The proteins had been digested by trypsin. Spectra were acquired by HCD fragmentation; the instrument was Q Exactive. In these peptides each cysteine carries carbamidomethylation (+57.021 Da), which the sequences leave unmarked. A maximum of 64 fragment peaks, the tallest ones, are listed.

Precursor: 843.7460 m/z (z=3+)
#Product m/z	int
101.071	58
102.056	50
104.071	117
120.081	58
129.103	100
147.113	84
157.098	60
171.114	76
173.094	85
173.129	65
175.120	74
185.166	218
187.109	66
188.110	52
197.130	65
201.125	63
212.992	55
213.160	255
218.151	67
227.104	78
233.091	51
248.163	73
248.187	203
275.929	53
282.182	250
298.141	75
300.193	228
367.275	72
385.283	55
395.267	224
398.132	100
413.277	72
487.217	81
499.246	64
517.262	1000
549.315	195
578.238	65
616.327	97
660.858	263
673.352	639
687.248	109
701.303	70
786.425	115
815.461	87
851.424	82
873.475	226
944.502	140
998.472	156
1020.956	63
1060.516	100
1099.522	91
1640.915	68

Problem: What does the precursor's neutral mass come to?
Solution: 2528.216 Da. Working: subtract the proton mass 1.00728 from the m/z, then multiply by 3.

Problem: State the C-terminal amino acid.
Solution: Lysine, K.

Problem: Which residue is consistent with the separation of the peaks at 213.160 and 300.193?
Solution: The two peaks differ by 87.033; this matches serine (S), residue mass 87.032.

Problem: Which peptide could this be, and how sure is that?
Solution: LVSLPETDDEPTSNSASLGVPSDAK (very strong)

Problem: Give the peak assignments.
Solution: 102.056 immonium E | 129.103 y1-H2O | 147.113 y1 | 157.098 int GV | 171.114 int LG | 185.166 a2 | 187.109 int VS | 197.130 int VP | 201.125 y2-NH3 | 213.160 b2 | 218.151 y2 | 227.104 int PE | 282.182 b3-H2O | 300.193 b3 | 385.283 a4 | 395.267 b4-H2O | 413.277 b4 | 487.217 int PTSNS | 499.246 y5-H2O | 517.262 y5 | 616.327 y6 | 673.352 y7 | 687.248 int PETDDE | 873.475 y9 | 944.502 y10 | 1099.522 b10

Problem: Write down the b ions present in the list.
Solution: b2, b3, b4 and b10.

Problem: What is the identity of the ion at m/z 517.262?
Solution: Ion: y5. m/z: 517.262. Corresponds to the last 5 residues (PSDAK), charge 1+.

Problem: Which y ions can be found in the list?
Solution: y1, y2, y5, y6, y7, y9 and y10.